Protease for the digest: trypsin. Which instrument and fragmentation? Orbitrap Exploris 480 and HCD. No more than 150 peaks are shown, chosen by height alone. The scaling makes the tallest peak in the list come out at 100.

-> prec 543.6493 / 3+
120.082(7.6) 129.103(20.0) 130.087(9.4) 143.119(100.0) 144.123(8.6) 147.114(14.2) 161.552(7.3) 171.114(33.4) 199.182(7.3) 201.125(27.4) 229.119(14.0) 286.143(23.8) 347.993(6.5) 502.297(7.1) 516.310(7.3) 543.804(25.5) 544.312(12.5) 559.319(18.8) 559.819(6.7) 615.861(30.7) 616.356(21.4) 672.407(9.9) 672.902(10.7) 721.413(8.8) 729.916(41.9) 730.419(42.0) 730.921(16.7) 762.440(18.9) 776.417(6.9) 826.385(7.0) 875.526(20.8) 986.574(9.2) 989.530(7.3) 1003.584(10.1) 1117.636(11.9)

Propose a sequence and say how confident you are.
GLDILNQISKETGIK
Estimated confidence: near certain, 99%

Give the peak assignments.
y1 = 147.114 | y7 = 762.440 | y8 = 875.526 | y9 = 1003.584 | y9(2+) = 502.297 | y10 = 1117.636 | y10(2+) = 559.319 | y11(2+) = 615.861 | y12(2+) = 672.407 | y13(2+) = 729.916 | b2 = 171.114 | b3 = 286.143 | y1-18 = 129.103 | y1-17 = 130.087 | y4-17(2+) = 201.125 | y13-17(2+) = 721.413 | a2 = 143.119 | int LD = 229.119 | a2+i = 144.123 | y10(2+)+i = 559.819 | y13(2+)+i = 730.419 | y13(2+)+2i = 730.921